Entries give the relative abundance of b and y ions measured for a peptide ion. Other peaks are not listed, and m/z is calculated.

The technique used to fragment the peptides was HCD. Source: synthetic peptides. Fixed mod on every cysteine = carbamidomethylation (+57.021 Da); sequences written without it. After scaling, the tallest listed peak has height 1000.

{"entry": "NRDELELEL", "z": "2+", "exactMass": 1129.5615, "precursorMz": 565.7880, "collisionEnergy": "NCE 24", "m_z": [132.10,261.14,271.15,374.23,379.18,386.18,435.72,500.24,503.27,515.22,616.36,628.30,757.35,870.43,999.47], "height": [222,175,11,94,126,8,272,303,21,45,6,174,947,1000,573], "ion": ["y1+","y2+","b2+","y3+","b6++","b3+","b7++","b8++","y4+","b4+","y5+","b5+","b6+","b7+","b8+"]}

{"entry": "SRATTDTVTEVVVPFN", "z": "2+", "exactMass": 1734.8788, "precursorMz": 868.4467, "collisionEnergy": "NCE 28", "m_z": [133.06,280.13,377.18,416.71,467.24,476.25,531.76,575.32,581.29,630.83,632.30,680.36,733.35,802.42,832.42,933.46,1062.51,1161.57,1260.64,1359.71], "height": [13,92,1000,5,15,114,91,6,195,89,33,17,9,5,39,13,94,109,178,892], "ion": ["y1+","y2+","y3+","b8++","b9++","y4+","b10++","y5+","b11++","b12++","b6+","b13++","b7+","b15++","b8+","b9+","b10+","b11+","b12+","b13+"]}

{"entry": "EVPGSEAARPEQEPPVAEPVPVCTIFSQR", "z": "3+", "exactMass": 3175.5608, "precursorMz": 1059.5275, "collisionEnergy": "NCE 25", "m_z": [175.12,229.12,303.18,326.17,383.19,390.21,456.22,470.22,505.76,537.28,554.28,599.27,603.82,626.30,650.36,652.34,670.30,690.82,716.87,739.35,741.34,751.41,752.38,787.88,837.41,850.45,872.93,897.44,898.97,911.44,937.45,963.49,985.98,994.50,1010.51,1027.52,1035.51,1107.56,1123.54,1133.57,1140.57,1206.63,1218.62,1251.60,1254.14,1289.66,1303.68,1320.65,1354.18,1380.64,1397.70,1426.21,1432.73,1474.73,1477.69,1503.76,1602.83,1673.81,1699.88,1744.85,1796.94,1873.89], "height": [21,94,14,25,5,54,6,11,4,81,810,12,13,20,30,463,19,21,76,60,27,51,46,52,139,28,170,185,925,125,278,20,39,3,29,14,138,1000,17,27,81,58,40,44,30,29,781,6,29,345,10,30,150,194,13,155,14,38,30,30,18,85], "ion": ["y1+","b2+","y2+","b3+","b4+","y3+","y7++","b5+","y8++","y4+","y9++","b6+","y10++","b12++","y5+","y11++","b7+","b13++","y12++","b14++","b8+","y6+","y13++","b15++","b16++","y15++","b17++","b9+","y16++","y7+","b18++","y17++","b19++","b10+","y8+","y18++","b20++","y9+","b11+","b22++","y20++","y10+","y21++","b12+","y22++","y23++","y11+","b25++","y24++","b13+","y25++","y26++","y12+","y27++","b14+","y13+","y14+","b16+","y15+","b17+","y16+","b18+"]}